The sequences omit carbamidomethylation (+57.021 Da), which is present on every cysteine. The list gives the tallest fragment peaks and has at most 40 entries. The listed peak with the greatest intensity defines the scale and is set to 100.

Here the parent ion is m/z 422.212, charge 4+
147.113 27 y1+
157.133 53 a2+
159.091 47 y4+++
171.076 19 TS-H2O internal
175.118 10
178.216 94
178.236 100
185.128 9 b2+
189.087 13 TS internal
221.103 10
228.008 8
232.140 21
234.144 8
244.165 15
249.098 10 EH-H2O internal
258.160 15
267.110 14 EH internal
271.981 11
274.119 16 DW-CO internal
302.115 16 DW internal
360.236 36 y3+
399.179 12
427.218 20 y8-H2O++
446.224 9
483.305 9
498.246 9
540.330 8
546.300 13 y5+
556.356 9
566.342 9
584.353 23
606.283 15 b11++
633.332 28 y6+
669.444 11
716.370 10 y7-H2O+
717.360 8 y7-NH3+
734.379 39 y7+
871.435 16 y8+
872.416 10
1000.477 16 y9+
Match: ALTDWVEHTSADGRK (confidence 99%)
Modified residues: none
Formula: C72H112N22O25
Intensity explained: 52%
Cleavages seen: 9 of 14
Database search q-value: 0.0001
Observed mass: 1684.819 Da
Order not fixed by the main ion series: A1-L2, T3-V6, G13-R14

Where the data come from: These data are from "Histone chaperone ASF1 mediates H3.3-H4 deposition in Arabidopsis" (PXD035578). The analysed material came from Arabidopsis thaliana. Conditions of this sample: strain: Col-0; method: IP-MS, 140 min gradient, Orbitrap. Proteins were digested with trypsin. The experiment used HCD for fragmentation.